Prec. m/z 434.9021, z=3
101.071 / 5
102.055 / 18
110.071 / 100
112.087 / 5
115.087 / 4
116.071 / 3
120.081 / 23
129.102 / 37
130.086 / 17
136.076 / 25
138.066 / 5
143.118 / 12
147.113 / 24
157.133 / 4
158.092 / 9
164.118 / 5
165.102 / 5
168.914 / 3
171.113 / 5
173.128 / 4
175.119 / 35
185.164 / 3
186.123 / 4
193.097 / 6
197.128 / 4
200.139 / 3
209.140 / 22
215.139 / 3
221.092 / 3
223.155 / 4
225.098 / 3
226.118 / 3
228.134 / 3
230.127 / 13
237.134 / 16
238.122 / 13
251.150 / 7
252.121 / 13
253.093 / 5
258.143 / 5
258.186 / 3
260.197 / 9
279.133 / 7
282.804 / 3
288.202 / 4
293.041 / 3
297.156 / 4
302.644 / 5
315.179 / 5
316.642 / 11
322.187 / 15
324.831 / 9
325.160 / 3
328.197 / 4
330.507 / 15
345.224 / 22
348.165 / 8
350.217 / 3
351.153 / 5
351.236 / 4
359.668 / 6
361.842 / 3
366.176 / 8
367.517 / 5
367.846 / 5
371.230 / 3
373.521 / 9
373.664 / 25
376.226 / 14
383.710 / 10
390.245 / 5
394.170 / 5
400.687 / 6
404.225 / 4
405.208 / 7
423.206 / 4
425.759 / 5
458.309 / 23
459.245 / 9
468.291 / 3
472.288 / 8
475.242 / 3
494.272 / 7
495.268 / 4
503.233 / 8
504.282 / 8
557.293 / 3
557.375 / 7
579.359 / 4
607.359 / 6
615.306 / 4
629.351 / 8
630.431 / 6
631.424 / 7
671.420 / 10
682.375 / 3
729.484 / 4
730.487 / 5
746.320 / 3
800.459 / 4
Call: HLDHENVIGLR
ID confidence: 0.99
Modified residues: none; Theoretical neutral mass: 1301.6840 Da; Error: +0.3 ppm; Matched intensity: 37%; Bonds covered: 9 of 10; Measured neutral mass: 1301.684 Da
Marked peaks:
110.071 immonium H
175.119 y1
373.664 b6^2+
458.309 y4
345.224 y3
102.055 immonium E
252.121 b4^2+
316.642 b5^2+
671.420 y6
158.092 y1-NH3
503.233 b4
348.165 b3-H2O
366.176 b3
251.150 b2
557.375 y5
112.087 immonium R-NH3
223.155 a2
328.197 y3-NH3
288.202 y2
800.459 y7
475.242 a4
746.320 b6
Probably co-isolated: HVISGILK, charge 2, m/z 433.78; its peaks: y1 147.113, b2 237.134, y2 260.197, b3 350.217, b5 494.272, b6 607.359, y7 729.484

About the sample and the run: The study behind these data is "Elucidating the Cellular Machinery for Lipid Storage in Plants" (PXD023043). The sample comes from Nicotiana benthamiana. The sample: material: leaf GFP affinity capture eluate; extract: GFP-Trap pull-down, in-gel trypsin digest. The digestion used trypsin. These spectra were measured on Q Exactive.